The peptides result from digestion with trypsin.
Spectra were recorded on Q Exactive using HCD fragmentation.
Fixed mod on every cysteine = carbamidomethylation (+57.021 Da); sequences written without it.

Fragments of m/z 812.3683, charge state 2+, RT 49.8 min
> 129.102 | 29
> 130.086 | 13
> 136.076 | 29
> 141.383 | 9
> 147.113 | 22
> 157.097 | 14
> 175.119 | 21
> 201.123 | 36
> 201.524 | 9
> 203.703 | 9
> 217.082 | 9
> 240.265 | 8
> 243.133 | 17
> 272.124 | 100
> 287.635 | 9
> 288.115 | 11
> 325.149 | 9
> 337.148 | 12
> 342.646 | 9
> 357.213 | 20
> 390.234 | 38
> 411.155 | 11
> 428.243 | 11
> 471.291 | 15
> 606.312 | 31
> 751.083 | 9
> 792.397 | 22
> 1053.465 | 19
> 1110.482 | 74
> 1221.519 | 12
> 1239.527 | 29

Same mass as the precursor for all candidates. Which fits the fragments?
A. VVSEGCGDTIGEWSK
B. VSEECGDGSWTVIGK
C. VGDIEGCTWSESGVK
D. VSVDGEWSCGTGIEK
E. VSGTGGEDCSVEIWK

The answer is VGDIEGCTWSESGVK, option C. Series b and y, matched ions: 1 for A, 1 for B, 9 for C, 1 for D and 1 for E.

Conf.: very high, 99%
Ion assignments: 129.10 = a2, 130.09 = y1-NH3, 147.11 = y1, 157.10 = b2, 217.08 = internal-SE, 243.13 = internal-IE, 272.12 = b3, 390.23 = y4, 606.31 = y6, 792.40 = y7, 1053.47 = y9, 1110.48 = y10, 1221.52 = y11-H2O, 1239.53 = y11